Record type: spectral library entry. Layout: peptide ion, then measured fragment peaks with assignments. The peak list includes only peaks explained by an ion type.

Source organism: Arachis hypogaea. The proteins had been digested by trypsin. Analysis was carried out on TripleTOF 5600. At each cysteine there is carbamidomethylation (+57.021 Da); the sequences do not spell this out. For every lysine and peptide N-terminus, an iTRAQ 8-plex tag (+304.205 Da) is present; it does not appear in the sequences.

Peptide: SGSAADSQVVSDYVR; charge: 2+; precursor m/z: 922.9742
392.243 330 b1
437.257 999 y3
449.260 335 b2
536.298 348 b3
607.346 350 b4
793.393 661 b6
837.451 320 y7
913.950 730 parent-H2O++
1052.525 664 y9
1206.630 348 b10
1453.680 995 y14
Estimated probability: 0.99

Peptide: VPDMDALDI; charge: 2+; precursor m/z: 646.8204
132.102 112 y1
247.132 225 y2
305.216 144 tag ion
376.284 176 a1
404.279 999 b1
862.429 227 b5
1046.557 114 b7
Estimated probability: 0.98

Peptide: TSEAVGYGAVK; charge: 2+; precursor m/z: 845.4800
406.259 416 b1
451.310 999 y1
622.340 500 b3
678.452 274 y4
693.368 935 b4
792.434 333 b5
836.466 416 parent-H2O++
841.494 416 y5
898.544 544 y6
997.613 333 y7
1284.703 170 y10
Estimated probability: 0.99

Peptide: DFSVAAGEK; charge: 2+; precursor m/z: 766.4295
420.234 999 b1
451.318 849 y1
539.317 220 a2
654.337 552 b3
708.408 292 y4
725.414 257 a4
753.398 185 b4
779.454 452 y5
824.434 302 b5
895.481 219 b6
1081.541 255 b8
1112.631 229 y8
Estimated probability: 0.99

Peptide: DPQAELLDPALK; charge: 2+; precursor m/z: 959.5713
305.212 40 tag ion
420.238 999 b1
451.316 138 y1
564.391 32 y2
645.355 41 b3
716.378 41 b4
732.490 576 y4
845.432 81 b5
847.517 57 y5
1071.601 49 b7
1186.615 268 b8
1202.735 24 y8
1498.888 79 y11
Estimated probability: 0.90
Close rivals: DPQAELIDPAIK, probability 0.05